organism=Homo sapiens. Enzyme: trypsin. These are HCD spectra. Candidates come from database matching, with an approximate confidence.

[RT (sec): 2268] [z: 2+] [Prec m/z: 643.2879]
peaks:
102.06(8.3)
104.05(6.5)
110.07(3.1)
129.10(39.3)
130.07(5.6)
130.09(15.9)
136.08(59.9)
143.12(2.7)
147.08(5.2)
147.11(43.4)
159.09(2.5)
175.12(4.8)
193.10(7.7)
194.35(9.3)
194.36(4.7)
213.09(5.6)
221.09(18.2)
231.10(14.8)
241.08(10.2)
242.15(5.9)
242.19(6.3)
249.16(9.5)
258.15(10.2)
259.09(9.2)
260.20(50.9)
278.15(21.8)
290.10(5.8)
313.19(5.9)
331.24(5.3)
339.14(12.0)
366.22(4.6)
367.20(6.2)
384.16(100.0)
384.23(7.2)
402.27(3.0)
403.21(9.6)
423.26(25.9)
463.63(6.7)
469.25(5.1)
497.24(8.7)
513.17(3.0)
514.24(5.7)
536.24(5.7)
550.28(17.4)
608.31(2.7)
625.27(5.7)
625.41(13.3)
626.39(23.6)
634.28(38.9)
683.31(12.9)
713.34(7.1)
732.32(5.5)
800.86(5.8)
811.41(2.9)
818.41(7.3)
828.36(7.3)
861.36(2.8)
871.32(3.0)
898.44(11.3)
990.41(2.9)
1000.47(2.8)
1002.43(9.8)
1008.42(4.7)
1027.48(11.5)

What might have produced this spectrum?
EEESKFEEMK
Probability: 99%

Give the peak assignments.
147.11 [y1 +K] | 278.15 [y2 +M] | 536.24 [y4 +EE] | 683.31 [y5 +F] | 811.41 [y6 +K] | 898.44 [y7 +S] | 1027.48 [y8 +E] | 514.24 [y8++] | 259.09 [b2 +EE] | 1008.42 [b8] | 129.10 [y1-H2O] | 130.09 [y1-NH3] | 241.08 [b2-H2O] | 732.32 [b6-H2O] | 861.36 [b7-H2O] | 990.41 [b8-H2O] | 102.06 [a1] | 231.10 [a2] | 634.28 [parent-H2O++] | 104.05 [M immonium]